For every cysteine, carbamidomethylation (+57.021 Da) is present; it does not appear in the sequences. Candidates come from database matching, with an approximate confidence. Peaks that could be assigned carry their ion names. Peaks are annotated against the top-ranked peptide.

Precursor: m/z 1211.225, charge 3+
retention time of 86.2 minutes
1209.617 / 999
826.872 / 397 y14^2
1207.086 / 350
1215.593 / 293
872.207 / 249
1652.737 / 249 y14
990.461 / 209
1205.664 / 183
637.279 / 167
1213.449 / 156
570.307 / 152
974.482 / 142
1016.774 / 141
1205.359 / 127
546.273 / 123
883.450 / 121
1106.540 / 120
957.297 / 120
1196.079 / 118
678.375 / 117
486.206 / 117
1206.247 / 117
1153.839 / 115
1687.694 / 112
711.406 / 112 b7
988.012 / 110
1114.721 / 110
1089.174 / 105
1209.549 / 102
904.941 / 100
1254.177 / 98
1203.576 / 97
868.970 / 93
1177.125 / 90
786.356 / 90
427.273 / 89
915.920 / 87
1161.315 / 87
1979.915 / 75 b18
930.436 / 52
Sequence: AIGQDLLSQFEDESIDFAPIDLSNTEEDMNFK [0.60]

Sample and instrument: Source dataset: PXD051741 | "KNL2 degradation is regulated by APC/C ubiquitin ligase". Material from Arabidopsis thaliana was analysed. Conditions of this sample: extract: IgG bead affinity purification, in-gel tryptic digest. Digestion of the proteins employed trypsin. MS used: maXis.